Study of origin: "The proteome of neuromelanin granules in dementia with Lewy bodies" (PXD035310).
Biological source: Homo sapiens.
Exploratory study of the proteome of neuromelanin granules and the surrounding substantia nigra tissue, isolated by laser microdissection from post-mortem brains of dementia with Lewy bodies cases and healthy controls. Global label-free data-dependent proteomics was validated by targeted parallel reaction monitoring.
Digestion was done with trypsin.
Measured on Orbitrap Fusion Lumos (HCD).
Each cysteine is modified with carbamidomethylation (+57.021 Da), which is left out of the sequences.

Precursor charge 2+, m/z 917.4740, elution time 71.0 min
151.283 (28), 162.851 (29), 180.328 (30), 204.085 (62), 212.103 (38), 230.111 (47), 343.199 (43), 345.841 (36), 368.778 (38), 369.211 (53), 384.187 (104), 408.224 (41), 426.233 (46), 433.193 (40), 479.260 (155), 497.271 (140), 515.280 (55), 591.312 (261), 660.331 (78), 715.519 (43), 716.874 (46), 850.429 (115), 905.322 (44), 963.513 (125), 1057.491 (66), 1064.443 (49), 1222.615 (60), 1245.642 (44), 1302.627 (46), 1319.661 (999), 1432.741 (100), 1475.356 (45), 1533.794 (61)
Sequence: GATATLPCVLGTTPPSYK
Reliability: 90%
Modifications: only the fixed ones
Calculated mass: 1832.9342 Da
Intensity explained: 72%
Cleavages seen: 8 of 17
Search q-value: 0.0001
Organism: Homo sapiens
Measured neutral mass: 1832.933 Da
Stretches of unproven order: G1-T3, C8-V9, G11-T13, P14-K18
Identified fragments:
y12	1319.661
y5	591.312
b6-H2O	497.271
y9	963.513
y8	850.429
b5-H2O	384.187
y13	1432.741
y12++	660.331
y14	1533.794
y11	1222.615
b6	515.280
b3	230.111
y13++	716.874
y12-NH3	1302.627
b3-H2O	212.103